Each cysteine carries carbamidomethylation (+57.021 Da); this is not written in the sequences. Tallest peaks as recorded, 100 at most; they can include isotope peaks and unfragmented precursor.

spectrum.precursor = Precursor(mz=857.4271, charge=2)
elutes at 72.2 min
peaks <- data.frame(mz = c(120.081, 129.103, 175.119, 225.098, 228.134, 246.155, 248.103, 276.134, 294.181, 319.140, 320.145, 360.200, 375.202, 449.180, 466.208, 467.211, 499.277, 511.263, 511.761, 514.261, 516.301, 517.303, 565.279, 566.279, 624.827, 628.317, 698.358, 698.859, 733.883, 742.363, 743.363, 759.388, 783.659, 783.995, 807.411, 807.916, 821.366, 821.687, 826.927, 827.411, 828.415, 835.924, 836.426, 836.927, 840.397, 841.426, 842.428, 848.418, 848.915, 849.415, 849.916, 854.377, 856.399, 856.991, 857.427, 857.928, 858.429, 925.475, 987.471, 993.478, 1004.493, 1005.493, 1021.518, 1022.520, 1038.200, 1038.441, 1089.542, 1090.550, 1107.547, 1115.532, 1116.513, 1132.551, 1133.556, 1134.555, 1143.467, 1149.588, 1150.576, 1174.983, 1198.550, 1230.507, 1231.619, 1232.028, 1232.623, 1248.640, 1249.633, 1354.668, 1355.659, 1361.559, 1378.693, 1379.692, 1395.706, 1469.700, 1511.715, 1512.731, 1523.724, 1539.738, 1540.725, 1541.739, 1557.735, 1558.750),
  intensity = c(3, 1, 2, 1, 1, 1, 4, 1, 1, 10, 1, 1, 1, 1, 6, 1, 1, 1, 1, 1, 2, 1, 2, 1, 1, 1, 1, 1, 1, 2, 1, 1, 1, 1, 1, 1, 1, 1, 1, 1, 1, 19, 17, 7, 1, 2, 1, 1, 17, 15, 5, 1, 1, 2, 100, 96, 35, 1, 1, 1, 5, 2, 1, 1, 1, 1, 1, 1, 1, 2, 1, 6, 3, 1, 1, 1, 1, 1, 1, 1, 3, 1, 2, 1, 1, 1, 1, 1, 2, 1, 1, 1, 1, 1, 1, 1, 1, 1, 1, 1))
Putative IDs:
1. [Carbamyl]-GFAFVQYVNERNAR 0.99
Precursor error: +0.8 ppm | Explained intensity: 83% | Protein match: Heterogeneous nuclear ribonucleoproteins C1/C2 (HNRNPC, P07910) | Protein positions: 51-64 | Residues the ladder does not order: Y7-V8, N9-E10
Peak identities: 175.119 (y_1), 246.155 (y_2), 360.200 (y_3), 516.301 (y_4), 759.388 (y_6), 1021.518 (y_8), 511.263 (y_8++), 1149.588 (y_9), 1248.640 (y_10), 624.827 (y_10++), 1395.706 (y_11), 698.358 (y_11++), 733.883 (y_12++), 807.411 (y_13++), 248.103 (b_2), 319.140 (b_3), 466.208 (b_4), 565.279 (b_5), 1198.550 (b_10), 1354.668 (b_11), 1539.738 (b_13), 499.277 (y_4-NH3), 628.317 (y_5-NH3), 742.363 (y_6-NH3), 841.426 (y_7-NH3), 1004.493 (y_8-NH3), 1132.551 (y_9-NH3), 1231.619 (y_10-NH3), 1378.693 (y_11-NH3), 848.418 (parent-H2O++), 848.915 (parent-NH3++), 857.427 (parent++), 228.134 (int(VQ)), 375.202 (int(FVQ)), 120.081 (imm F), 320.145 (b_3 iso1), 467.211 (b_4 iso1), 511.761 (y_8++ iso1), 517.303 (y_4 iso1), 566.279 (b_5 iso1), 698.859 (y_11++ iso1), 743.363 (y_6-NH3 iso1), 807.916 (y_13++ iso1), 842.428 (y_7-NH3 iso1), 849.415 (parent-NH3++ iso1), 849.916 (parent-NH3++ iso2), 857.928 (parent++ iso1), 858.429 (parent++ iso2), 1005.493 (y_8-NH3 iso1), 1022.520 (y_8 iso1), 1133.556 (y_9-NH3 iso1), 1134.555 (y_9-NH3 iso2), 1232.623 (y_10-NH3 iso1), 1249.633 (y_10 iso1), 1355.659 (b_11 iso1), 1379.692 (y_11-NH3 iso1)

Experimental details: Organism: Homo sapiens. Sample conditions: strain: U2OS; treatment: hydroxyurea; time: 2 h; extract: His10-SUMO-2 conjugate purification (denaturing). The protein sample was treated with trypsin for digestion. Which fragmentation method? HCD.